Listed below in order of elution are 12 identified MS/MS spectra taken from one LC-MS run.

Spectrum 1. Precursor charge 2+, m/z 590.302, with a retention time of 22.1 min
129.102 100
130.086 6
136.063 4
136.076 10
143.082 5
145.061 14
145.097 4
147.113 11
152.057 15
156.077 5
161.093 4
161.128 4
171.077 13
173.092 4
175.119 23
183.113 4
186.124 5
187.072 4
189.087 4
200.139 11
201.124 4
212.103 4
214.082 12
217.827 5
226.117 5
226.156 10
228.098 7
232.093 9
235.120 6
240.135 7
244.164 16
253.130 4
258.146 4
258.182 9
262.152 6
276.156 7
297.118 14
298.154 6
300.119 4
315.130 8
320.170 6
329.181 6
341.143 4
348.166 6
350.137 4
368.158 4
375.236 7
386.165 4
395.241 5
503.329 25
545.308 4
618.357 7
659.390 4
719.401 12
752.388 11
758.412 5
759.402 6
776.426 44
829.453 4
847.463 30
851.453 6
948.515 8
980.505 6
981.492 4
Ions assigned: 175.12 y1+ +R, 262.15 y2+ +S, 375.24 y3+ +L, 503.33 y4+ +K, 618.36 y5+ +D, 719.40 y6+ +T, 776.43 y7+ +G, 847.46 y8+ +A, 948.52 y9+ +T, 145.06 b2+ +SG, 232.09 b3+ +S, 758.41 y7-H2O+, 759.40 y7-NH3+, 829.45 y8-H2O+, 214.08 b3-H2O+, 315.13 b4-H2O+, 386.17 b5-H2O+
Candidates, best first:
- SGSTAGTDKLSR (confidence 99%)
Elemental formula: C46H82N16O20; Monoisotopic mass: 1178.5891 Da

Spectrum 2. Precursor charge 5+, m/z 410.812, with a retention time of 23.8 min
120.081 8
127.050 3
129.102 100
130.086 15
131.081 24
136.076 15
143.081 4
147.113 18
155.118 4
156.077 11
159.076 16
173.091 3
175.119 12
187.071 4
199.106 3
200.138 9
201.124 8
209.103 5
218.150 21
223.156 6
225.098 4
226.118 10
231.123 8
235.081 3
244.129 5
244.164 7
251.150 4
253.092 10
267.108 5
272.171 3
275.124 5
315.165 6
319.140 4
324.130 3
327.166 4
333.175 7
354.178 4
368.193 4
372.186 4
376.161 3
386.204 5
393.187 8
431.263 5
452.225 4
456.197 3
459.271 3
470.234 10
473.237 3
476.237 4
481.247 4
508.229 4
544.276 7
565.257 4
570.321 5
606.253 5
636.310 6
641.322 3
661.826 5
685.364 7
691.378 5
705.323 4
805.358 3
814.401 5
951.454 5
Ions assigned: 147.11 y1+ +K, 218.15 y2+ +A, 333.18 y3+ +D, 470.23 y4+ +H, 685.36 y6+ +SK, 814.40 y7+ +E, 951.45 y8+ +H, 476.24 y8++, 661.83 y12++, 159.08 b2+ +AS, 544.28 b6+, 129.10 y1-H2O+, 130.09 y1-NH3+, 200.14 y2-H2O+, 201.12 y2-NH3+, 315.17 y3-H2O+, 452.23 y4-H2O+, 131.08 a2+, 324.13 internal HDA, 372.19 internal GDKA, 386.20 internal AAKD
Candidates, best first:
- ASAAKDALGDKAHESKHDAK (confidence 99%)
Elemental formula: C85H140N28O31; Monoisotopic mass: 2049.0239 Da; From protein: Glucose-repressible gene protein (ALT_7230, A0AAN5YLY5)

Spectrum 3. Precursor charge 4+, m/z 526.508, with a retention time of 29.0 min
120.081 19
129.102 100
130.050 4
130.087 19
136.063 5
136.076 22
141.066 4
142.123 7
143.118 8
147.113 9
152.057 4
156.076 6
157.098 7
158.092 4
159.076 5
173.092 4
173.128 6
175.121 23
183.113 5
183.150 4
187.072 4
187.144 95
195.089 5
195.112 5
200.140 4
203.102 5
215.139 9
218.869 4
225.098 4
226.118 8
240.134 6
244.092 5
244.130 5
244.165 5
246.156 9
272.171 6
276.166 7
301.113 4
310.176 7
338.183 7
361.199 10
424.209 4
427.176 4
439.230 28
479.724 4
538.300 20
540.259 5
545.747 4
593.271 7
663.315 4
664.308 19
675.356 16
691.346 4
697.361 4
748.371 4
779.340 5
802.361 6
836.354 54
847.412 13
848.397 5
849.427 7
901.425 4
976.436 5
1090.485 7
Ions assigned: 175.12 y1+ +R, 276.17 y2+ +T, 439.23 y3+ +Y, 538.30 y4+ +V, 675.36 y5+ +H, 338.18 y5++, 847.41 y7+ +GD, 424.21 y7++, 976.44 y8+ +E, 1090.49 y9+ +N, 545.75 y9++, 158.09 y1-NH3+, 479.72 y8-H2O++, 301.11 internal GEN, 136.08 Y immonium
Candidates, best first:
- VKDKEGENINEGDHVYTR (confidence 90%)
Elemental formula: C88H139N27O33; Monoisotopic mass: 2102.0029 Da; From protein: Hypervirulence associated protein TUDOR domain-containing protein (IFM60648_03250, A0ABQ1A0N2)

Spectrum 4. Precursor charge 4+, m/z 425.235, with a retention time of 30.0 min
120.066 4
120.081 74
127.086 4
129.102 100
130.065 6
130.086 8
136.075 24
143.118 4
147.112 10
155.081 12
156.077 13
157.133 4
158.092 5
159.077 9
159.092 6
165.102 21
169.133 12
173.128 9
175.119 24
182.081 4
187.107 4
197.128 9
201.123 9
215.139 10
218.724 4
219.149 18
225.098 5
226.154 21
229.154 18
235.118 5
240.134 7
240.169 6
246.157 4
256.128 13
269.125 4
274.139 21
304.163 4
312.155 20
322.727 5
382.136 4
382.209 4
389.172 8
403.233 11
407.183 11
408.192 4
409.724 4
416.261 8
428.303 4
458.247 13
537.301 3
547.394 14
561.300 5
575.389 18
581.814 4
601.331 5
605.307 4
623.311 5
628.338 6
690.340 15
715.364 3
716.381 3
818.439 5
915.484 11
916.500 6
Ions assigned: 175.12 y1+ +R, 304.16 y2+ +E, 561.30 y4+ +EK, 690.34 y5+ +E, 818.44 y6+ +K, 409.72 y6++, 915.48 y7+ +P, 458.25 y7++, 158.09 y1-NH3+, 605.31 y10-NH3++, 219.15 a2+, 312.16 internal PVD, 537.30 internal PKPVD, 120.08 F immonium
Candidates, best first:
- FVPKPVDPKEEKER (confidence 90%)
Elemental formula: C77H124N20O23; Monoisotopic mass: 1696.9148 Da

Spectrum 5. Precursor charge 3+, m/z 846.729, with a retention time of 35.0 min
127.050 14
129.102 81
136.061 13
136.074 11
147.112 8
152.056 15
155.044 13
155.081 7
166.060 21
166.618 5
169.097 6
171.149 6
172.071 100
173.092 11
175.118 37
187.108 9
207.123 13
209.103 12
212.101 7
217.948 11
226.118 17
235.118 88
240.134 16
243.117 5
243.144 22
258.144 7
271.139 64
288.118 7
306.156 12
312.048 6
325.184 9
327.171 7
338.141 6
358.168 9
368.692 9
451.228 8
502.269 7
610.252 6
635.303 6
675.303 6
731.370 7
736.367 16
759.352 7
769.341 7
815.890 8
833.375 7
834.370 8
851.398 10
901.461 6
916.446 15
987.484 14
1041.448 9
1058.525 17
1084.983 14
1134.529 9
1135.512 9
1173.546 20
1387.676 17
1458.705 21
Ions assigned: 175.12 y1+ +R, 451.23 y3+ +FE, 226.12 y3++, 736.37 y5+ +ER, 368.69 y5++, 851.40 y6+ +D, 769.34 y12++, 1084.98 y18++, 172.07 b2+ +GN, 271.14 b3+ +V, 834.37 y6-NH3+, 155.04 b2-NH3+, 243.14 a3+, 240.13 internal VSA-H2O, 258.14 internal VSA, 288.12 internal SAE
Candidates, best first:
- GNVVSAEESKEANKEDDERFER (confidence 90%)
Elemental formula: C103H164N32O43; Monoisotopic mass: 2537.1630 Da

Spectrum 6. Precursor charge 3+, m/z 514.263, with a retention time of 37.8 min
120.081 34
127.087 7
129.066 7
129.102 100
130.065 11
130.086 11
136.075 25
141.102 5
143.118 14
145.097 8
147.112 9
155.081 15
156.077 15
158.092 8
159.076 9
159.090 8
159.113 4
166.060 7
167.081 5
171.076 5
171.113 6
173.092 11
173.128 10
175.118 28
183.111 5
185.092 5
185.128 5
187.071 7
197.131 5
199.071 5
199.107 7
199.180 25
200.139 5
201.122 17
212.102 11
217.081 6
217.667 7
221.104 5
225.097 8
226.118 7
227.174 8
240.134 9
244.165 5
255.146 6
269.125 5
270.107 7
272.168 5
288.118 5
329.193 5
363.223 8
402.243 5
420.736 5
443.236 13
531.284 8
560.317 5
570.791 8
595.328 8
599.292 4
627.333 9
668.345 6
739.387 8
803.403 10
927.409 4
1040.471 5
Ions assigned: 175.12 y1+ +R, 272.17 y2+ +P, 363.22 y6++, 420.74 y7++ +D, 570.79 y10++ +AND, 627.33 y11++ +L, 173.09 b2+ +AT, 288.12 b3+ +D, 158.09 y1-NH3+, 255.15 y2-NH3+, 595.33 y5-NH3+, 155.08 b2-H2O+, 270.11 b3-H2O+, 145.10 a2+
Candidates, best first:
- ATDLANDDLPRSPR (confidence 99%)
Elemental formula: C63H105N21O24; Monoisotopic mass: 1539.7641 Da

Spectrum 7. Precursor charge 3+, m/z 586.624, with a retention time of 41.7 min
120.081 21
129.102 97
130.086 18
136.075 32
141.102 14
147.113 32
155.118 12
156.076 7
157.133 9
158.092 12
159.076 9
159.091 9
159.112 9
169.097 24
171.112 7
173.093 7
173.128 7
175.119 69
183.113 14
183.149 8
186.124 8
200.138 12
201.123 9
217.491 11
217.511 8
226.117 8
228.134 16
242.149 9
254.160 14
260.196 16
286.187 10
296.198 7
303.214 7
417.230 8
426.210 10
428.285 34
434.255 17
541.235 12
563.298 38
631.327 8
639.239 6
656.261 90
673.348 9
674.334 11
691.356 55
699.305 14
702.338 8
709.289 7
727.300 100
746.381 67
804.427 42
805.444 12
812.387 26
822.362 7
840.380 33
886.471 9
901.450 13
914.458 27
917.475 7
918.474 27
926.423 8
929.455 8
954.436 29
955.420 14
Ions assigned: 175.12 y1+ +R, 303.21 y2+ +K, 434.26 y3+ +M, 563.30 y4+ +E, 691.36 y5+ +Q, 804.43 y6+ +L, 918.47 y7+ +N, 254.16 b2+ +RP, 426.21 b4+ +GD, 541.24 b5+ +D, 656.26 b6+ +D, 727.30 b7+ +A, 840.38 b8+ +L, 954.44 b9+ +N, 158.09 y1-NH3+, 286.19 y2-NH3+, 417.23 y3-NH3+, 673.35 y5-H2O+, 674.33 y5-NH3+, 901.45 y7-NH3+, 639.24 b6-NH3+, 709.29 b7-H2O+, 822.36 b8-H2O+, 699.31 a7+, 812.39 a8+, 200.14 internal LN-CO, 228.13 internal LN, 242.15 internal LQ
Candidates, best first:
- RPGDDDALNLQEMKR (confidence 99%)
Elemental formula: C71H120N24O26S; Monoisotopic mass: 1756.8526 Da

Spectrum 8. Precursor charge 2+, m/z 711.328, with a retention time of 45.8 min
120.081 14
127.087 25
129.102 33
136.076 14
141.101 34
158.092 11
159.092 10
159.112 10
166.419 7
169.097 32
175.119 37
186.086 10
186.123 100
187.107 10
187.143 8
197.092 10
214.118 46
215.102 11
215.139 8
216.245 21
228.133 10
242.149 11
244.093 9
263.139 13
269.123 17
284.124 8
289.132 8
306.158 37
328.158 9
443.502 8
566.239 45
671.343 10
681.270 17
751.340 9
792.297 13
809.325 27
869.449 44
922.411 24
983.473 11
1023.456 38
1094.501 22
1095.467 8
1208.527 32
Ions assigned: 175.12 y1+ +R, 306.16 y2+ +M, 566.24 y4+ +ME, 681.27 y5+ +D, 809.33 y6+ +Q, 922.41 y7+ +I, 1023.46 y8+ +T, 1094.50 y9+ +A, 1208.53 y10+ +N, 214.12 b2+ +NV, 328.16 b3+ +N, 158.09 y1-NH3+, 289.13 y2-NH3+, 792.30 y6-NH3+, 197.09 b2-NH3+, 186.12 a2+, 186.09 internal NA, 187.14 internal TI-CO, 215.14 internal TI, 242.15 internal IQ, 244.09 internal QD
Candidates, best first:
- NVNATIQDMEMR (confidence 99%)
Elemental formula: C56H96N18O21S2; Monoisotopic mass: 1420.6439 Da

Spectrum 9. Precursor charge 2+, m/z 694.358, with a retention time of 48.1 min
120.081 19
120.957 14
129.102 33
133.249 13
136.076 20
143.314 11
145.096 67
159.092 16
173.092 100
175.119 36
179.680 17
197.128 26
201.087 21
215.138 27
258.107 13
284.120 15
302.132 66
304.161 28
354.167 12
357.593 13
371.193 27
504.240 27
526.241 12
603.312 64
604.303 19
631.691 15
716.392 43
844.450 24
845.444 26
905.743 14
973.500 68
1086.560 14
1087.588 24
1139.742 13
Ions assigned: 175.12 y1+ +R, 304.16 y2+ +E, 504.24 y4+ +AE, 603.31 y5+ +V, 716.39 y6+ +I, 844.45 y7+ +Q, 973.50 y8+ +E, 173.09 b2+ +TA, 302.13 b3+ +E, 284.12 b3-H2O+, 145.10 a2+, 201.09 internal AE, 258.11 internal EQ, 371.19 internal IEQ
Candidates, best first:
- TAEIEQIVAEER (confidence 99%)
Elemental formula: C58H98N16O23; Monoisotopic mass: 1386.6991 Da

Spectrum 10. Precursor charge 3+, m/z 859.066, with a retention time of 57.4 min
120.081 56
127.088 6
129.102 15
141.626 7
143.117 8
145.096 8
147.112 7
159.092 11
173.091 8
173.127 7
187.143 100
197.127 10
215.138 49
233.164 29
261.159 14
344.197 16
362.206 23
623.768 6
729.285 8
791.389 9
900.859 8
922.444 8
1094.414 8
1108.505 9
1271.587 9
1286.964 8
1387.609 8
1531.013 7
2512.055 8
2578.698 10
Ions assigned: 147.11 y1+ +K, 791.39 y7+, 922.44 y8+ +M, 1108.51 y9+ +W, 1271.59 y10+ +Y, 215.14 b2+ +TI, 362.21 b3+ +F, 129.10 y1-H2O+, 197.13 b2-H2O+, 344.20 b3-H2O+, 187.14 a2+, 145.10 internal TA-CO, 173.09 internal TA, 233.16 internal IF-CO, 261.16 internal IF, 120.08 F immonium, 159.09 W immonium
Candidates, best first:
- TIFLTAGDAGNGADYWMSRQEGSK (confidence 90%)
Elemental formula: C111H167N31O38S; Monoisotopic mass: 2574.1809 Da

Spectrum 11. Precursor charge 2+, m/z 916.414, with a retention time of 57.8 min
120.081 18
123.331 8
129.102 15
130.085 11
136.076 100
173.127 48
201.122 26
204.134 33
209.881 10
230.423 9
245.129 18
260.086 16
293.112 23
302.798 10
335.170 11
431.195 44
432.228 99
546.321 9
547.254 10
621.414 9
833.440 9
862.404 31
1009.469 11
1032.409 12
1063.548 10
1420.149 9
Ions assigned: 204.13 y2+ +GK, 335.17 y3+ +M, 432.23 y4+ +P, 547.25 y5+ +D, 862.40 y8+ +PFA, 1009.47 y9+ +F, 201.12 b2+ +SL, 129.10 y1-H2O+, 130.09 y1-NH3+, 173.13 a2+, 245.13 internal FP, 260.09 internal SGD, 293.11 internal YE, 120.08 F immonium, 136.08 Y immonium
Candidates, best first:
- SLYESGDAFPFADPMGK (confidence 90%)
Elemental formula: C83H118N18O27S; Monoisotopic mass: 1830.8135 Da

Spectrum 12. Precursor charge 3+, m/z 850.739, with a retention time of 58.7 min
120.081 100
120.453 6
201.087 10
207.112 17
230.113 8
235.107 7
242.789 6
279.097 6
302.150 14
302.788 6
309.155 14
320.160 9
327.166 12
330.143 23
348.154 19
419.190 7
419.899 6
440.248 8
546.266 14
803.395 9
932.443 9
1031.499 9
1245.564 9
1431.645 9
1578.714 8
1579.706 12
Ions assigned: 546.27 y5+, 803.40 y7+ +EK, 932.44 y8+ +E, 1031.50 y9+ +V, 1431.65 y13+, 1578.71 y14+ +F, 201.09 b2+ +(ac)-AS, 348.15 b3+ +F, 419.19 b4+ +A, 330.14 b3-H2O+, 320.16 a3+, 207.11 internal SF-CO, 230.11 internal TQ, 235.11 internal SF, 309.16 internal PTQ-H2O, 327.17 internal PTQ, 440.25 internal PTQI, 120.08 F immonium, 1579.71 y14+ 13C
Candidates, best first:
- (ac)-ASFANPTQIFADDVVEEKGENAR (confidence 90%)
Elemental formula: C110H168N30O40; Monoisotopic mass: 2549.2034 Da

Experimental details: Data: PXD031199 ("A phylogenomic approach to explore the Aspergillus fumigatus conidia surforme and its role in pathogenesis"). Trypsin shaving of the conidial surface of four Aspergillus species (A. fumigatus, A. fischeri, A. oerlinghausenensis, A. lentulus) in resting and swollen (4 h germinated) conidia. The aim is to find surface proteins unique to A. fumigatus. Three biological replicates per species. Sample details: material: conidial surface peptides (trypsin shaving); medium: potato dextrose agar. The proteins were cleaved with trypsin. The instrument used was Q Exactive HF.